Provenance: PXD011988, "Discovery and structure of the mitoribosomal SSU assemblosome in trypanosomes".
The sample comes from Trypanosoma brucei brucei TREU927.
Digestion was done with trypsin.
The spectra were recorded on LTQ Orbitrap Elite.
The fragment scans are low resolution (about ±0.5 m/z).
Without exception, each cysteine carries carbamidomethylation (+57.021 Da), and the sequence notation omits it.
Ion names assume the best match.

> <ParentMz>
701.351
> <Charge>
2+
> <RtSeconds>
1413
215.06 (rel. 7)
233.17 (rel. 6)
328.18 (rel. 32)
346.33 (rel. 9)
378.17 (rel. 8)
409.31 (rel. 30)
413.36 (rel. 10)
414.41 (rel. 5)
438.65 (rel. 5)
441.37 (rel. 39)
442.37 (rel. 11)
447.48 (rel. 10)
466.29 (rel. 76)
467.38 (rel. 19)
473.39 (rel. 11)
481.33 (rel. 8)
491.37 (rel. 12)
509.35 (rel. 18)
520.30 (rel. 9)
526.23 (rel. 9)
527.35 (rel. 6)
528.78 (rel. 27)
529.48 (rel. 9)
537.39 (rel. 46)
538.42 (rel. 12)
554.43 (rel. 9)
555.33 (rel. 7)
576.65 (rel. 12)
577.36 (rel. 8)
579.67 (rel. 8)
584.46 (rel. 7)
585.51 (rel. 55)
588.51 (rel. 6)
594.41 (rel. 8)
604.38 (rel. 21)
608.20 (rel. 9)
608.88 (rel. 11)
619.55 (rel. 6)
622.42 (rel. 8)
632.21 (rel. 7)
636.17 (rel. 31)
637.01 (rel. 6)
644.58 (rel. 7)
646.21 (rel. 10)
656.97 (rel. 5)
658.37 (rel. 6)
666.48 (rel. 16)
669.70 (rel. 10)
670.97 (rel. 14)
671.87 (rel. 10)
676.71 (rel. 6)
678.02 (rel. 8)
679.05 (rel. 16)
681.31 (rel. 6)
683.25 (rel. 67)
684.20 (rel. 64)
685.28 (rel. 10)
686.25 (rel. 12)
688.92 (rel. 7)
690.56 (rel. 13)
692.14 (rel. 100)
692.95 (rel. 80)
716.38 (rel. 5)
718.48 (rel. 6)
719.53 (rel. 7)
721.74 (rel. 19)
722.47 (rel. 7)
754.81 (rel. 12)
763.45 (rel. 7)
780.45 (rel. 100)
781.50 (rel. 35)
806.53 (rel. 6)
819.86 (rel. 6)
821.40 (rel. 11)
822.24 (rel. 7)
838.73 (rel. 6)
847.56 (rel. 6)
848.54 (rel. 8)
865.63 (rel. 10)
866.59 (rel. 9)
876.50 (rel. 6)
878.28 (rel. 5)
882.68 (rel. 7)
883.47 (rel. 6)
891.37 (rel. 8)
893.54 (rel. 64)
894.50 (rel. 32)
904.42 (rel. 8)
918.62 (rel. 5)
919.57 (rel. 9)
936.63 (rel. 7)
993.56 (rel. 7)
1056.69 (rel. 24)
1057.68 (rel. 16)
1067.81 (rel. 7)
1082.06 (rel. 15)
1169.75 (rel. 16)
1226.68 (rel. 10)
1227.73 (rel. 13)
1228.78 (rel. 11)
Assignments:
409.31 y3 +PHR
466.29 y4 +G
537.39 y5 +A
666.48 y6 +E
780.45 y7 +N
893.54 y8 +L
447.48 y8++
1056.69 y9 +Y
1169.75 y10 +L
585.51 y10++
636.17 y11++ +T
233.17 b2 +MT
346.33 b3 +L
509.35 b4 +Y
622.42 b5 +L
865.63 b7 +NE
936.63 b8 +A
993.56 b9 +G
1227.73 b11 +PH
763.45 y7-NH3
876.50 y8-NH3
328.18 b3-H2O
491.37 b4-H2O
604.38 b5-H2O
718.48 b6-H2O
719.53 b6-NH3
847.56 b7-H2O
848.54 b7-NH3
918.62 b8-H2O
919.57 b8-NH3
481.33 a4
594.41 a5
692.14 p-H2O++
467.38 y4 isotope
538.42 y5 isotope
781.50 y7 isotope
894.50 y8 isotope
1057.68 y9 isotope
1228.78 b11 isotope
Candidate: MTLYLNEAGPHR (high, 99%)
Molecular formula: C61H96N18O18S
Theoretical neutral mass: 1400.6871 Da
Explained intensity: 54%
Source protein: Chaperone protein DNAJ, putative (Tb07.29K4.580, Q57VS0)
Location: 428-439
Species: Trypanosoma brucei
Precursor neutral mass: 1400.687 Da